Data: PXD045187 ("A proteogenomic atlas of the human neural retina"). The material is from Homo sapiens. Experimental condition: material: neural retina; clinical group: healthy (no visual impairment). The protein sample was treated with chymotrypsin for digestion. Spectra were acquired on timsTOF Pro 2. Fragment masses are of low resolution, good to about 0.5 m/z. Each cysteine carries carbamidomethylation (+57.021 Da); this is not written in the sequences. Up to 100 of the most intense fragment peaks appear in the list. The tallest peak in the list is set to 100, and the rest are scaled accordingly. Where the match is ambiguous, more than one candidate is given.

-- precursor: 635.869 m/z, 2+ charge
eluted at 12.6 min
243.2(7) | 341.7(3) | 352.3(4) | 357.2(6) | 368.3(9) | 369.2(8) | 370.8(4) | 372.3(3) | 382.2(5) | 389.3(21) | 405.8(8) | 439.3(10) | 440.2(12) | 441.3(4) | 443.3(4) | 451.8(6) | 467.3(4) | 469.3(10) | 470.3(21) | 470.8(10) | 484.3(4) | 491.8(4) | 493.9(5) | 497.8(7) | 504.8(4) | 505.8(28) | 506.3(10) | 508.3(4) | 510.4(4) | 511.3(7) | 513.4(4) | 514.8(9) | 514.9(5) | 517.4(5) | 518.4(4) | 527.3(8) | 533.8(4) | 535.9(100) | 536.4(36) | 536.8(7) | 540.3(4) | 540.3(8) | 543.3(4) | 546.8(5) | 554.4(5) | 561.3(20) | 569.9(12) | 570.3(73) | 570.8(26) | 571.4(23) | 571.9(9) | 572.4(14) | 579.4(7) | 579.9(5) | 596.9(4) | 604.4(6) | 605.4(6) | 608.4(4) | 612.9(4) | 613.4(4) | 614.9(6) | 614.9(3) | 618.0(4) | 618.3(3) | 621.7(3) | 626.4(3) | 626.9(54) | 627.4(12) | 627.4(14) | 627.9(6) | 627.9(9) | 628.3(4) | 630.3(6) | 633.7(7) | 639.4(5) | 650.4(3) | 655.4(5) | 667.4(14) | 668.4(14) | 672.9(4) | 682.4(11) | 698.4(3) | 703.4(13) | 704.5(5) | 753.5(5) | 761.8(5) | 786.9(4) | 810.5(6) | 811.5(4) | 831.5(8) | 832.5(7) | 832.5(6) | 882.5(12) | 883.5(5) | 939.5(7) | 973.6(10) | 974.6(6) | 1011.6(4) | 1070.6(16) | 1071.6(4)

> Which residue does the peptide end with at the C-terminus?
It is leucine or isoleucine (L/I).

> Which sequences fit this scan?
[Acetyl]-SAPAAKVSKKEL
Conf.: almost certain

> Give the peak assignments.
y2-H2O 243.2
y3-NH3 372.3
y3 389.3
b5 440.2
b5 M+1 441.3
b10++ 505.8
y4 517.4
y10++ 535.9
b11++ 570.3
y5 604.4
p-H2O++ 626.9
b7-NH3 650.4
b7 667.4
y6 703.4
y6 M+1 704.5
y7 831.5
b9 882.5
b9 M+1 883.5
y9 973.6
y9 M+1 974.6
y10 1070.6
y10 M+1 1071.6

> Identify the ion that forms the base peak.
m/z 535.9, ion y10++, the last 10 residues (PAAKVSKKEL), charge 2+.

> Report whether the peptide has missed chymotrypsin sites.
No site was missed.

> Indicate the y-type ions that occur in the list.
y3, y4, y5, y6, y7, y9 and y10.